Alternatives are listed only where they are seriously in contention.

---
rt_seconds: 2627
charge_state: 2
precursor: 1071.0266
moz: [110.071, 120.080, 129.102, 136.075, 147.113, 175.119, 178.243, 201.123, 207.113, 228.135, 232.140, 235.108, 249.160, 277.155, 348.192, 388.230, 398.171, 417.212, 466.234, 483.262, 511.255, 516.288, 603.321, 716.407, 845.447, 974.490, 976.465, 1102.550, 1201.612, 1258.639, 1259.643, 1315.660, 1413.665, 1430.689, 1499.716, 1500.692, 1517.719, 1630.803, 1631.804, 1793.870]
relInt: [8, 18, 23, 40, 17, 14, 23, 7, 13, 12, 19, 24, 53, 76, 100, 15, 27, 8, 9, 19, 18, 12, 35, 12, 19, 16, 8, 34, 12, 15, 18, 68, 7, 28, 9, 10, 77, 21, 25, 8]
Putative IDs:
- IYAYISDGGVQEEISQGVGR: 0.99
Modified residues: none
Chemical formula: C93H145N25O33
Monoisotopic mass: 2140.0437 Da
Mass error: -2.3 ppm
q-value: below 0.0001
Precursor neutral mass: 2140.039 Da
Residues whose order the peaks leave open: I1-Y2, G17-V18
Annotation:
175.119,y1
232.140,y2
388.230,y4
516.288,y5
603.321,y6
716.407,y7
845.447,y8
974.490,y9
1102.550,y10
1201.612,y11
1258.639,y12
1315.660,y13
1430.689,y14
1517.719,y15
1630.803,y16
1793.870,y17
277.155,b2
348.192,b3
511.255,b4
1413.665,y14-17
1499.716,y15-18
1500.692,y15-17
249.160,a2
483.262,a4
201.123,internal-IS
207.113,internal-YA-28
228.135,internal-VQ
235.108,internal-YA
398.171,internal-YAY
136.075,immonium Y
1259.643,y12 13C
1631.804,y16 13C

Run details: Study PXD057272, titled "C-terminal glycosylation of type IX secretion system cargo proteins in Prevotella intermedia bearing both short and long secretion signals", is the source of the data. In terms of species, the sample is from Prevotella intermedia ATCC 25611 = DSM 20706. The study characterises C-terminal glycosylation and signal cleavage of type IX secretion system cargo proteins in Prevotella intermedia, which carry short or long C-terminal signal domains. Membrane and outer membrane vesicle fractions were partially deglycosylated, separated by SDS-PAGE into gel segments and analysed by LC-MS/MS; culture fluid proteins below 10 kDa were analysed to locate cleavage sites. Conditions of this sample: strain: ATCC 25611; medium: brain-heart infusion and tryptic soy broth with hemin, vitamin K and cysteine; time: 24 h growth. Digestion protease: trypsin. For these measurements the instrument was Orbitrap Fusion Lumos.